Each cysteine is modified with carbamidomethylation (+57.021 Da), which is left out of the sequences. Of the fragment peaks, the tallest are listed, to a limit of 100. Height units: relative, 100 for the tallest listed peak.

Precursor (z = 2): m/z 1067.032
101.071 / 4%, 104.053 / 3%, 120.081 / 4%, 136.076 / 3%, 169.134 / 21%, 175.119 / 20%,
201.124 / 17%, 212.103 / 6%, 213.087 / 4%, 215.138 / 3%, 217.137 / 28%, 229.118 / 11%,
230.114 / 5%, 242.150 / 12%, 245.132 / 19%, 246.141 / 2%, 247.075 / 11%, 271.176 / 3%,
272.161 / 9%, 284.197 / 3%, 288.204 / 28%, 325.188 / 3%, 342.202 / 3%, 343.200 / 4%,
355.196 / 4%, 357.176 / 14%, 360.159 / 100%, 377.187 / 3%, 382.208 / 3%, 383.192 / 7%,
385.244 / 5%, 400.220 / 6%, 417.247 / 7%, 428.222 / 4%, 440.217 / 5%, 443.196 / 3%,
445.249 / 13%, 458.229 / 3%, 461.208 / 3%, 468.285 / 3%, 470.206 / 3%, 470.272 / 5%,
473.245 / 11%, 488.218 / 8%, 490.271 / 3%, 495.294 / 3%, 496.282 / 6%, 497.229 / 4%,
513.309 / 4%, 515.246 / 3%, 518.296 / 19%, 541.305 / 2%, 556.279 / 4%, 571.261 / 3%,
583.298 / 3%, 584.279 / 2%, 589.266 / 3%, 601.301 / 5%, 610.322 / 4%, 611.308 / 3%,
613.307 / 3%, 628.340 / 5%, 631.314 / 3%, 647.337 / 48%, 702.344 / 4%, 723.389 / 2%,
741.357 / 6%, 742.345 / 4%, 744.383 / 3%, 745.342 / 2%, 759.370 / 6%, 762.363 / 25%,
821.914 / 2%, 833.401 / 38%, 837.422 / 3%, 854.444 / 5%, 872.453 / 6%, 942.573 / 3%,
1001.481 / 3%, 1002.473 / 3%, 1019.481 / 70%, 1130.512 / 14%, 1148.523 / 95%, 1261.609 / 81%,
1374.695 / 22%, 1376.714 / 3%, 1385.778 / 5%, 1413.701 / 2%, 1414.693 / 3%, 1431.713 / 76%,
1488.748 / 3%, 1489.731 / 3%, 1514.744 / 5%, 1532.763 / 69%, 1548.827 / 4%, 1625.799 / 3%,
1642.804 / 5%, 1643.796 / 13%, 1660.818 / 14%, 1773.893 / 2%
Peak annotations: {"101.07": "Imm-Q", "104.05": "Imm-M", "175.12": "y1", "201.12": "DL-CO internal", "212.10": "QT-H2O internal", "217.14": "a2", "229.12": "DL internal", "230.11": "QT internal", "242.15": "LQ internal", "245.13": "b2", "247.08": "MD internal", "271.18": "y2-NH3", "272.16": "TGL internal", "284.20": "GLI internal", "288.20": "y2", "325.19": "LQT-H2O internal", "343.20": "LQT internal", "357.18": "DLQ internal", "360.16": "b3", "385.24": "TGLI internal", "400.22": "y3-NH3", "417.25": "y3", "445.25": "a4", "473.25": "b4", "488.22": "MDLQ internal", "518.30": "y4", "584.28": "b5-NH3", "601.30": "b5", "647.34": "y5", "702.34": "b6", "741.36": "b7-H2O", "742.35": "b7-NH3", "745.34": "y6-NH3", "759.37": "b7", "762.36": "y6", "821.91": "y14-H2O(2+)", "833.40": "y7", "854.44": "b8-H2O", "872.45": "b8", "1019.48": "y8", "1130.51": "y9-H2O", "1148.52": "y9", "1261.61": "y10", "1374.70": "y11", "1413.70": "y12-H2O", "1414.69": "y12-NH3", "1431.71": "y12", "1514.74": "y13-H2O", "1532.76": "y13", "1642.80": "y14-H2O", "1643.80": "y14-NH3", "1660.82": "y14", "1773.89": "y15"}
Best match: LMDLQTGLIEWADETEIR
Assignment confidence: 99%
Elemental formula: C93H149N23O32S | Monoisotopic mass: 2132.0460 Da | Share of listed intensity explained: 85% | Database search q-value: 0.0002 | Protein match: Penicillin-binding protein activator LpoB (VC_1894, Q9KQV4) | Location: 169-186 | Species: Vibrio cholerae | Measured neutral mass: 2132.049 Da | Order taken from the database: L1-M2

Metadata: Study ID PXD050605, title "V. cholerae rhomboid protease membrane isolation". Sample species: Vibrio cholerae O1 biovar El Tor str. N16961. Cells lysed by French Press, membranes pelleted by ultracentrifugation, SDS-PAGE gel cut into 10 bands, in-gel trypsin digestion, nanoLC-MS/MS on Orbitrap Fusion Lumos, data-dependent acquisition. Sample details: strain: N16961; material: membrane fraction; fraction: gel band 10. The sample was digested using trypsin. The measurements were made on Orbitrap Fusion Lumos.